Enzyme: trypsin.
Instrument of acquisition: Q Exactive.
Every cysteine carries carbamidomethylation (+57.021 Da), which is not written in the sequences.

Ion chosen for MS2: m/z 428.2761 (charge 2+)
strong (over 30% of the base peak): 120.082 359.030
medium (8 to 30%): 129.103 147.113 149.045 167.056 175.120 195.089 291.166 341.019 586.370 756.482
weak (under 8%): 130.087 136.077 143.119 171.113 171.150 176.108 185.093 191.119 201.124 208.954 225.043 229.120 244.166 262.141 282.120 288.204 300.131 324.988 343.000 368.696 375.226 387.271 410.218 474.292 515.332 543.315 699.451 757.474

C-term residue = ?
That is arginine (R).

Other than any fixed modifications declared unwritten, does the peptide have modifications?
Nope.

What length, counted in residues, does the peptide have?
8 residues.

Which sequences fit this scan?
VGLAQVLR (0.99)

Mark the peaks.
- 129.103: a2
- 175.120: y1
- 288.204: y2
- 387.271: y3
- 515.332: y4
- 586.370: y5
- 699.451: y6
- 756.482: y7

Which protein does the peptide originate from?
Pyridoxal 5'-phosphate synthase-like subunit PDX1.2 (PDX12, Q9ZNR6), residues 35 to 42; it is shared, with other genes numbering 2.

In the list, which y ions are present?
y1, y2, y3, y4, y5, y6 and y7.

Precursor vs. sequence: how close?
m/z (calc) = 428.2742; error = +4.5 ppm.